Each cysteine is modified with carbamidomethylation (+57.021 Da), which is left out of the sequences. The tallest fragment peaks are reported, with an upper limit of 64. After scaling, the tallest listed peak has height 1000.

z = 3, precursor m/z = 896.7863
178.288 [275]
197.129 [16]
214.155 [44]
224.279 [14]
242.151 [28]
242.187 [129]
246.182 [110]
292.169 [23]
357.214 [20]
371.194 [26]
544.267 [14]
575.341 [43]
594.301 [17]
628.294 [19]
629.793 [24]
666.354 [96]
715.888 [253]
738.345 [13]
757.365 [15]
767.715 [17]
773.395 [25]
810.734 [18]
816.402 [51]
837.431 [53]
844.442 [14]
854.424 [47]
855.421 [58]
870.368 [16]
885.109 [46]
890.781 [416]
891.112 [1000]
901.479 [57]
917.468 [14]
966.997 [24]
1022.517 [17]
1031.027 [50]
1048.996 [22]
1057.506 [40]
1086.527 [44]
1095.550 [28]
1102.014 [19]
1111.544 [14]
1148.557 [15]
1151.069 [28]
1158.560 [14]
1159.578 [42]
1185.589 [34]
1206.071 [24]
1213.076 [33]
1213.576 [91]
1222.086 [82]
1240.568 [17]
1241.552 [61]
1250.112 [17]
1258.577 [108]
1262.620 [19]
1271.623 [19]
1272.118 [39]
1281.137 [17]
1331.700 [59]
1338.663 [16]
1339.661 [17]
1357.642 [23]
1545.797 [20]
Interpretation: QLEQEQMKQDVPSFRPGDTVEVK (confidence 0.99)
Molecular formula: C115H186N32O40S
Error: +5.4 ppm
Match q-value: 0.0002
Protein match: Large ribosomal subunit protein bL19 (rplS, P0A7K8)
Residues: 7-29
Observed mass: 2687.337 Da
Marked peaks:
parent-NH3³⁺	891.112
parent-H2O³⁺	890.781
y13²⁺	715.888
y2	246.182
b10	1258.577
y12²⁺	666.354
b21-NH3²⁺	1213.576
b21²⁺	1222.086
b10-NH3	1241.552
y12	1331.700
y16²⁺	901.479
y15²⁺	837.431
y21³⁺	816.402
y18²⁺	1031.027
a2	214.155
y5	575.341
y20²⁺	1159.578
b18²⁺	1057.506
b22²⁺+i	1272.118
b21-H2O²⁺	1213.076
b2	242.151
y19²⁺	1095.550
y20-NH3²⁺	1151.069
b3	371.194
y14²⁺	773.395
y17²⁺	966.997
b10²⁺	629.793
b11	1357.642
b18-NH3²⁺	1048.996
y3-H2O	357.214
y14	1545.797
b5	628.294
b22²⁺	1271.623
b22-H2O²⁺	1262.620
y18-NH3²⁺	1022.517
b10-H2O	1240.568
internal VP	197.129
b7-NH3	870.368
b20-H2O²⁺	1148.557
y8	844.442
b6-H2O	738.345

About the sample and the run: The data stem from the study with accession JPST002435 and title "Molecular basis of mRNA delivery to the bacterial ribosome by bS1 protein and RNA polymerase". The specimen is from Escherichia coli. The study examines how the 30S ribosomal subunit is recruited to mRNAs by ribosomal protein bS1 and RNA polymerase, combining cryo-EM, single-molecule fluorescence and whole-cell cross-linking mass spectrometry. These runs are peptide size-exclusion fractions of one cross-linked E. coli sample enriched by RNA polymerase (RpoB) pull-down, each injected once or twice. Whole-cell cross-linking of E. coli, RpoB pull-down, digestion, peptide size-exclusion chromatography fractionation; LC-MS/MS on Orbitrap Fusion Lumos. Conditions of this sample: fraction: peptide SEC fraction 7. Digestion: trypsin. The peptide ions were fragmented by HCD; the mass spectrometer was Orbitrap Fusion Lumos.